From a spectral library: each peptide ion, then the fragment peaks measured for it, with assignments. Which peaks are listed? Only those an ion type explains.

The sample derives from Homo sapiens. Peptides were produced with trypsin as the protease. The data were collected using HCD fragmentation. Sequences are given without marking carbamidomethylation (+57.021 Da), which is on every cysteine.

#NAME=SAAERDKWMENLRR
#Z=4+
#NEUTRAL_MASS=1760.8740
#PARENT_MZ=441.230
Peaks
112.09		3 = imm R-NH3
131.08		100 = a2
157.11		2 = y1-H2O
159.08		45 = b2
159.09		6 = imm W
175.12		21 = y1
230.11		3 = b3
279.68		7 = y4 2+
344.20		2 = y5 2+
357.19		2 = int. AER
400.23		2 = int. RDK
401.71		1 = y12 4+
409.72		10 = y6 2+
468.59		3 = y10 3+
472.22		8 = int. AERD
502.76		14 = y7 2+
511.60		4 = y11 3+
511.93		4 = y11 3+ iso1
513.28		3 = int. ENLR
529.27		4 = int. ERDK
535.28		44 = y12 3+
541.33		2 = y4-NH3
558.96		9 = y13 3+
566.81		9 = y8 2+
630.29		6 = b6
670.37		3 = y5-NH3
758.39		6 = b7
$$$$
Probability correct: 0.90

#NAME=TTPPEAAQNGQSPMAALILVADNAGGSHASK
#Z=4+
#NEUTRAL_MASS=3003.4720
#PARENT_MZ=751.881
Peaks
101.07		22 = imm Q
110.07		14 = imm H
129.07		16 = int. AG
129.10		15 = y1-H2O
130.09		62 = y1-NH3
172.07		10 = int. NG
175.11		51 = a2
186.09		13 = int. GQ
203.10		48 = b2
229.10		10 = int. PM
300.13		17 = int. QNG
300.14		17 = int. PMA
305.18		11 = y3
324.16		11 = int. PPE
371.18		18 = int. PMAA
395.19		22 = int. PPEA
466.23		39 = int. PPEAA
484.26		33 = int. PMAAL
579.28		10 = b6-H2O
586.30		11 = y6
594.29		45 = int. PPEAAQ
597.29		15 = b6
597.35		37 = int. PMAALI
613.81		11 = y13 2+
643.32		45 = y7
668.33		10 = b7
670.35		10 = y14 2+
714.36		23 = y8
797.93		14 = y17 2+
828.40		32 = y9
911.98		56 = y19 2+
943.43		53 = y10
955.50		20 = y20 2+
956.00		27 = y20 2+ iso1
1014.46		100 = y11
1113.53		65 = y12
1226.62		64 = y13
1339.70		23 = y14
$$$$
Probability correct: 0.99

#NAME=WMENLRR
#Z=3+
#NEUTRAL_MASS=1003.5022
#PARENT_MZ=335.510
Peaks
112.09		4 = imm R-NH3
157.11		2 = y1-H2O
159.09		44 = imm W
175.12		29 = y1
233.10		7 = int. ME-CO
261.09		6 = int. ME
279.68		13 = y4 2+
290.13		3 = a2
314.20		4 = y2-NH3
318.13		3 = b2
329.83		14 = precursor-NH3 3+
344.20		19 = y5 2+
375.14		3 = int. MEN
401.21		4 = y6-NH3 2+
409.72		100 = y6 2+
427.28		3 = y3-NH3
541.32		12 = y4-NH3
670.36		9 = y5-NH3
$$$$
Probability correct: 0.99

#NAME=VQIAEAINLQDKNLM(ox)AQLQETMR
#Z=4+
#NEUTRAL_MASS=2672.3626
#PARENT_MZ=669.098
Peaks
157.13		12 = int. IA-CO
175.12		22 = y1
185.13		25 = int. IA
200.10		11 = int. AQ
200.14		13 = a2
201.09		9 = int. AE
211.11		34 = b2-NH3
228.13		96 = b2
242.15		11 = int. QI
272.12		23 = int. AEA
341.22		13 = b3
385.21		23 = int. IAEA
407.21		31 = y3
412.26		10 = b4
536.25		28 = y4
612.34		22 = b6
646.31		9 = y5-H2O
664.31		100 = y5
725.42		11 = b7
777.39		99 = y6
797.39		11 = y13 2+
852.42		10 = y14-H2O 2+
852.91		12 = y14-NH3 2+
861.43		18 = y14 2+
905.45		29 = y7
966.47		11 = y16-NH3 2+
974.98		27 = y16 2+
976.48		38 = y8
$$$$
Probability correct: 0.99